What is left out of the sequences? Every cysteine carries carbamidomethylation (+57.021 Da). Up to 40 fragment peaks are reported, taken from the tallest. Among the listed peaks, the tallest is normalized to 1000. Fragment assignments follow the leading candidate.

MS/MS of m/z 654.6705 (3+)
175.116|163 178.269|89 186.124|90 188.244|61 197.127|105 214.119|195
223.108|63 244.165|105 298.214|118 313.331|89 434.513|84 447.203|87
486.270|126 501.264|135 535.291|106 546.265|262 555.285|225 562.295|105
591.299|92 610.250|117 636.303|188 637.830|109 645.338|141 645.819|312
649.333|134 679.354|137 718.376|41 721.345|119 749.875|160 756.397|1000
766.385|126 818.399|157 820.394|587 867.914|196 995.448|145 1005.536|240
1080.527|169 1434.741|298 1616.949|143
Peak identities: 175.116 y1 +R, 610.250 y6, 820.394 y8 +PI, 721.345 y15++, 749.875 y16++ +G, 818.399 y17++ +H, 214.119 b2 +VN, 649.333 b7, 1005.536 b11, 756.397 y8-CH4SO, 555.285 y11-H2O++, 1434.741 y16-CH4SO, 186.124 a2
Peptide matches:
1. VNIHGGAVSLGHPIGM(+15.99)SGSR, fairly confident
Modified residues: oxidation on M16 | Chemical formula: C82H136N28O26S | Precursor mass error: -0.2 ppm | Bond coverage: 9 of 19 | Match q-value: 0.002 | Neutral mass: 1960.990 Da | Order not fixed by the main ion series: V1-N2, G6-A7, V8-G11, P13-I14, G15-S19

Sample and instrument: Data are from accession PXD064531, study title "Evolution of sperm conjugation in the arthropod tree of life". Sample conditions: organism: Cuerna striata; material: spermatostyles (pooled from several males); extract: SDS-PAGE gel slice, in-gel tryptic digest; fraction: gel slice 3. The protease here was trypsin. Instrument = Orbitrap Fusion Lumos.